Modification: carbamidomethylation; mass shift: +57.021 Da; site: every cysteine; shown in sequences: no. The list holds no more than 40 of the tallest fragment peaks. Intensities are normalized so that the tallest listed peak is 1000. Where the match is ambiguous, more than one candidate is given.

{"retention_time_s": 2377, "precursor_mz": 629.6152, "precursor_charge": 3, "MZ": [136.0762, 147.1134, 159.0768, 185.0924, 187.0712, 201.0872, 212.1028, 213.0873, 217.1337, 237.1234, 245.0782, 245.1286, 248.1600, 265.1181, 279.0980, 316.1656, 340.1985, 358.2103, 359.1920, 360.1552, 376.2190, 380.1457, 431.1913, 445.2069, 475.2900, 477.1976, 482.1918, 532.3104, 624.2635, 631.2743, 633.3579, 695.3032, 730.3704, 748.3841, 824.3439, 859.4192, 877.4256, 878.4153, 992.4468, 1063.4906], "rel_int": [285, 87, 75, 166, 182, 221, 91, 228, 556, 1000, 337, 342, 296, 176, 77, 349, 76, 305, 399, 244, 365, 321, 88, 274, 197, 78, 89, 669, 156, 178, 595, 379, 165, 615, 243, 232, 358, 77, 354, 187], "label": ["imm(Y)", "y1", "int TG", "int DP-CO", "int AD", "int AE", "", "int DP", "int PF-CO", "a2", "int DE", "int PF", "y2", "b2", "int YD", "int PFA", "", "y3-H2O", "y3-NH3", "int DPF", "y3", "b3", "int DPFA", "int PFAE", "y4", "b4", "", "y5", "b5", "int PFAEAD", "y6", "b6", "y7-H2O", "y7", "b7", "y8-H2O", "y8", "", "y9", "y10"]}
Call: TYDPFAEADEDTGVQTK - 99%
Modified residues: none | Formula: C81H119N19O33 | Error: +1.1 ppm | Bonds covered: 15 of 16 | Organism: Verticillium dahliae | Residues whose order the peaks leave open: T1-Y2

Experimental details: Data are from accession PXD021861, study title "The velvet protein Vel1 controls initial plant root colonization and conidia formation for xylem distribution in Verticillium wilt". Material from Verticillium dahliae JR2 was analysed. Sample conditions: strain: JR2; material: vegetative mycelium; medium: potato dextrose medium; time: 72 h growth; extract: GFP-Trap affinity pull-down eluate. The digesting enzyme was trypsin. Fragmentation was carried out by HCD, with Q Exactive HF as the instrument.